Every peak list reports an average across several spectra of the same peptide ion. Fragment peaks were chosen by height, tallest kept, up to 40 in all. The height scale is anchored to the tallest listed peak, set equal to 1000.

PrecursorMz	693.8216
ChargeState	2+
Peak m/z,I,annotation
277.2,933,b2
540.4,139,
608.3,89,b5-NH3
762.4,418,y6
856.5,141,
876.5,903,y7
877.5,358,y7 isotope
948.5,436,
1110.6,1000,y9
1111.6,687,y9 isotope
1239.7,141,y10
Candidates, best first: {"FEYANMVEDIR": "good"}
Molecular formula: C61H91N15O20S; Backbone bonds with an ion: 4 of 10; From protein: Relaxosome protein TraM (traM, P10026); Position in protein: 100-110

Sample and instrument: The sample analysed here came from Escherichia coli. Fragmentation mode: HCD. Expect fragment mass errors of up to 0.5 m/z.